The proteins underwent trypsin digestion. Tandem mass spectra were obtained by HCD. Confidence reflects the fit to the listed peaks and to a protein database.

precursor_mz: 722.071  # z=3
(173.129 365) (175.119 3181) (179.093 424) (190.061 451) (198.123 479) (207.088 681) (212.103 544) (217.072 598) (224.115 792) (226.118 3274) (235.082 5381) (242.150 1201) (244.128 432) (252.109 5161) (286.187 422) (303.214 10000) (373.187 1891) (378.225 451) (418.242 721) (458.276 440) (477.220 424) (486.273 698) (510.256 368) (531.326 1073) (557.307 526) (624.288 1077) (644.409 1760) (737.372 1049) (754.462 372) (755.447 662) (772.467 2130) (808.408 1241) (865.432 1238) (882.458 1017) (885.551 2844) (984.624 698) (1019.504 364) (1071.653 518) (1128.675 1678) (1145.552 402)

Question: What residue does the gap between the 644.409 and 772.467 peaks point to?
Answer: The gap is 128.058, which matches glutamine (Q), residue mass 128.059.

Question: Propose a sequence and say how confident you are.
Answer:
  NHPQFLAGK[Carbamyl]GSVLQILDKR, probability 90%

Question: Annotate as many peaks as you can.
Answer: 175.119 (y1); 303.214 (y2); 418.242 (y3); 531.326 (y4); 644.409 (y5); 772.467 (y6); 885.551 (y7); 984.624 (y8); 1071.653 (y9); 1128.675 (y10); 252.109 (b2); 477.220 (b4); 624.288 (b5); 737.372 (b6); 808.408 (b7); 865.432 (b8); 286.187 (y2-NH3); 754.462 (y6-H2O); 755.447 (y6-NH3); 378.225 (y6-NH3++); 235.082 (b2-NH3); 1019.504 (b9-NH3); 510.256 (b9-NH3++); 224.115 (a2); 198.123 (int. PQ-CO); 226.118 (int. PQ); 242.150 (int. LQ); 244.128 (int. DK); 373.187 (int. PQF); 486.273 (int. PQFL); 557.307 (int. PQFLA)

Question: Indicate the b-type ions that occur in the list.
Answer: b2, b4, b5, b6, b7 and b8.

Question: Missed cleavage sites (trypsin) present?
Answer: The peptide has 1, after K18.